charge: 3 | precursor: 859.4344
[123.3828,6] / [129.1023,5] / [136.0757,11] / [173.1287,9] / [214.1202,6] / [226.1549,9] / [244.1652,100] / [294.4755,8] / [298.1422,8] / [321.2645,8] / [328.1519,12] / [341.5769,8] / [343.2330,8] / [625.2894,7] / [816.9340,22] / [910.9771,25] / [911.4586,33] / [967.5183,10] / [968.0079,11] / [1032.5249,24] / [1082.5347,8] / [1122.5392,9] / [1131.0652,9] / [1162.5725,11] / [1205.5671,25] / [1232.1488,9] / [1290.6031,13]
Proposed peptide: LSDPTELTSPAFREEFGEVQVPK 0.90
Molecular formula: C115H178N28O39; Precursor error: +0.3 ppm; Bonds covered: 8 of 22; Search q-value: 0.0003; Organism: Trichoplusia ni; Residues the ladder does not order: L1-D3, T5-E6, T8-S9, P10-E14, E15-Q20, P22-K23
Fragment assignments: 129.10 is y1-H2O, 173.13 is a2, 226.15 is y2-H2O, 244.17 is y2, 298.14 is b3-H2O, 328.15 is PTE internal, 343.23 is y3, 625.29 is b6-H2O, 816.93 is y14 2+, 910.98 is y16 2+, 967.52 is y17 2+, 1032.52 is y9, 1082.53 is y19 2+, 1131.07 is y20 2+

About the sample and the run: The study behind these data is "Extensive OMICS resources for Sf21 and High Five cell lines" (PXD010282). The study's record names Spodoptera frugiperda and Trichoplusia ni. The sample: strain: High Five; material: cells; extract: tryptic peptides, high pH reversed-phase prefractionated; method: MaxQuant Andromeda peak list, HCD FTMS. Proteolysis: trypsin. Processing: isotope clusters collapsed and converted to charge 1; other peaks left as measured.